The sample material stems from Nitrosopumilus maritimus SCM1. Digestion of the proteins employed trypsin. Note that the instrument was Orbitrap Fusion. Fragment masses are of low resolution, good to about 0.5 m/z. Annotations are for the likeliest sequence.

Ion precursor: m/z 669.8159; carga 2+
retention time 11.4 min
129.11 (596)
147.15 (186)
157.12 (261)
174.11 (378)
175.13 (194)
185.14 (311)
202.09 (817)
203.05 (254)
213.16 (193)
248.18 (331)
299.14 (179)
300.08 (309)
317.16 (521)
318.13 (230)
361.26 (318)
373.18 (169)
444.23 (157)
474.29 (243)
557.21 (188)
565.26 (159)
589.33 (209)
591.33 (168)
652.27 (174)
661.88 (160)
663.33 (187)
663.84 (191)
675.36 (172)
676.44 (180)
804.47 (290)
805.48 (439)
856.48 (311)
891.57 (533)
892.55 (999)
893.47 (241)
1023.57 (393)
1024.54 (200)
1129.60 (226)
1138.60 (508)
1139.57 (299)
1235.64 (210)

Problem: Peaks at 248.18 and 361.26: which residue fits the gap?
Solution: Gap of 113.08 observed, consistent with residue mass 113.08 for leucine or isoleucine (L/I).

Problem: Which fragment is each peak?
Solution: 129.11 -> y1-H2O | 147.15 -> y1 | 174.11 -> a2 | 185.14 -> b2-NH3 | 202.09 -> b2 | 248.18 -> y2 | 299.14 -> b3-H2O | 300.08 -> b3-NH3 | 317.16 -> b3 | 361.26 -> y3 | 474.29 -> y4 | 589.33 -> y5 | 804.47 -> y7 | 891.57 -> y8

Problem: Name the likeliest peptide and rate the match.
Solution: NSDMSSQDIITK
Probability: 99%
Not ruled out: none in contention

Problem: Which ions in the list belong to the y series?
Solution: y1, y2, y3, y4, y5, y7 and y8.